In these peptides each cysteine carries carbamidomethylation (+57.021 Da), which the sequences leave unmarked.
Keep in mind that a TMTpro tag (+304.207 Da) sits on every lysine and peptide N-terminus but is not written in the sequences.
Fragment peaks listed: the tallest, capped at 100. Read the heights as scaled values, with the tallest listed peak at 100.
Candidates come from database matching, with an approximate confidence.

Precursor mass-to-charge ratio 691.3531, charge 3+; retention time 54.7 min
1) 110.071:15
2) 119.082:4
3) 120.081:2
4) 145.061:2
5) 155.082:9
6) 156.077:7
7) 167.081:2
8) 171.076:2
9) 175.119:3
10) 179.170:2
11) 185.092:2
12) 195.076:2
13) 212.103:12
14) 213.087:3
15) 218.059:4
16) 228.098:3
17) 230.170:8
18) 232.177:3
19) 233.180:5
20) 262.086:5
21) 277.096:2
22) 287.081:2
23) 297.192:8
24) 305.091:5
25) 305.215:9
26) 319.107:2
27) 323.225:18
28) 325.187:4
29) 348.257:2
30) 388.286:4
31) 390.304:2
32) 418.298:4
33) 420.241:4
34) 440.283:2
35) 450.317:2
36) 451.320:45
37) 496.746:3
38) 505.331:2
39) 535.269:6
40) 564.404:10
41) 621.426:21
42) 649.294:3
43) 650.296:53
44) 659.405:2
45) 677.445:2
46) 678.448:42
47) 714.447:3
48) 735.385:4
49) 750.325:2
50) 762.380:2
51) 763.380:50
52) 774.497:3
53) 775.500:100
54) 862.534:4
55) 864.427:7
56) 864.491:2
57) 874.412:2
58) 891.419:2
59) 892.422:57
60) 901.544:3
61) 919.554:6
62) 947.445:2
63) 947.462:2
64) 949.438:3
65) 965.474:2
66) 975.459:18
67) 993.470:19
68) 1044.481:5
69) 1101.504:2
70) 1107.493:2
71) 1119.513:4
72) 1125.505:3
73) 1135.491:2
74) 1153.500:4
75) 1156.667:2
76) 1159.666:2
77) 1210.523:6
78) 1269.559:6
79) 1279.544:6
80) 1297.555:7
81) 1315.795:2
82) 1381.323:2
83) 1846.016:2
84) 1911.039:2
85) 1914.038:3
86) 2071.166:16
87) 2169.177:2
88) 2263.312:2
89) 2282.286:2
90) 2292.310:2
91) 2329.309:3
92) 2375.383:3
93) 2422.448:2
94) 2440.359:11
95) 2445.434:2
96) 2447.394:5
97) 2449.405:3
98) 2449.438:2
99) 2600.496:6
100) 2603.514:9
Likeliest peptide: DDDLETCGSPGGLK
Certainty: 99%
Modified residues: only the fixed ones
Precursor mass error: -0.7 ppm
Cleavages seen: 13 of 13
Protein match: Leucine rich repeat and fibronectin type III domain containing 2 (Lrfn2, A0ABK0L7V1)
Residues: 282-295
Organism: Rattus norvegicus
Precursor neutral mass: 2071.037 Da
Stretches of unproven order: none
Peak identities:
  145.061 int(GS)
  155.082 int(PG)
  167.081 int(SP-H2O)
  185.092 int(SP)
  212.103 int(PGG)
  218.059 int(CG)
  262.086 int(TC)
  287.081 int(CGS-H2O)
  305.091 int(CGS)
  305.215 intact tag
  319.107 int(TCG)
  325.187 int(PGGL)
  420.241 b1
  451.320 y1
  535.269 b2
  564.404 y2
  621.426 y3
  650.296 b3
  678.448 y4
  735.385 a4
  763.380 b4
  775.500 y5
  862.534 y6
  864.427 a5
  874.412 b5-H2O
  892.422 b5
  901.544 y7-H2O
  919.554 y7
  965.474 a6
  975.459 b6-H2O
  993.470 b6
  1125.505 a7
  1135.491 b7-H2O
  1153.500 b7
  1210.523 b8
  1269.559 a9
  1279.544 b9-H2O
  1297.555 b9

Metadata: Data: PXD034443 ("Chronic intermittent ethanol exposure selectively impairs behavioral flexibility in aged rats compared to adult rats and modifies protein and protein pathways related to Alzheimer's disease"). Source organism: Rattus norvegicus. Sample conditions: material: hippocampus; time: aged (70 weeks old at start); tmt mix: ethanol gavage and water gavage rats; fraction: 12. Peptides were generated by digestion with trypsin. Instrument used: Q Exactive HF.